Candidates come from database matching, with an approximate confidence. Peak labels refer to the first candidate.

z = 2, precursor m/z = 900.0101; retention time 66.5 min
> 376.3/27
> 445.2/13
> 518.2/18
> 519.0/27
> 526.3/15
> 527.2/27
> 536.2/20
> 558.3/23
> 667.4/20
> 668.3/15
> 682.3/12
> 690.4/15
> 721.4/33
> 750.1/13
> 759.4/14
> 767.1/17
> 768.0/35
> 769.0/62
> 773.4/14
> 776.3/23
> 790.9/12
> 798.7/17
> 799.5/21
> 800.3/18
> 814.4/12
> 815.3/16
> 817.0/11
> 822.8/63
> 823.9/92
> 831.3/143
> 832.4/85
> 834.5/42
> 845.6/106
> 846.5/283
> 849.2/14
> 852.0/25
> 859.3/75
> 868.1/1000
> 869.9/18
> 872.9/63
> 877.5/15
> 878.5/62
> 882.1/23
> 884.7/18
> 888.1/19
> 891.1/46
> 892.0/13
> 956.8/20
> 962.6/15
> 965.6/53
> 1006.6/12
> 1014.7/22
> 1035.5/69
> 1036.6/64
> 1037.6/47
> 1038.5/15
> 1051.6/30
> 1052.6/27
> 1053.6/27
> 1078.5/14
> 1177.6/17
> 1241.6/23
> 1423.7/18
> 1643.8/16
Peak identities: 376.3 y1, 721.4 b4, 834.5 b5, 891.1 p-H2O++, 965.6 y6, 1241.6 y8
First choice: [TMT6plex]-NTLYLQM[Oxidation]NSLK[TMT6plex], 90%
Modifications: a TMT 6/10/11-plex tag on the N-terminus, oxidation on M7 and a TMT 6/10/11-plex tag on K11 | Chemical formula: C74[13C]8H137N17[15N]2O23S | Intensity explained: 7% | Protein: Immunoglobulin heavy variable 3-15 (IGHV3-15, A0A0B4J1V0) | Species: Homo sapiens | Observed mass: 1798.006 Da | Stretches of unproven order: N1-L3, Q6-L10

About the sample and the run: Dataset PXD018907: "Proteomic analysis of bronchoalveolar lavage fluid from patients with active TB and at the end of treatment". Biological source: Homo sapiens. BALF supernatant filtered, concentrated, albumin/IgG depleted, acetone precipitated, FASP trypsin digestion, TMT 10-plex labelling, pooled, C18 StageTip high-pH fractionation (10 fractions); nanoLC C18, Orbitrap Fusion Lumos, positive DDA SPS-MS3. The sample: material: bronchoalveolar lavage fluid supernatant; mixed groups: active TB pretreatment and end of treatment in one TMT set; extract: albumin and IgG depleted, C18 StageTip fractionated peptides; fraction: fraction 7. Proteins were proteolysed with trypsin. Run on Orbitrap Fusion Lumos, fragmented with CID. Fragment masses are of low resolution, good to about 0.5 m/z.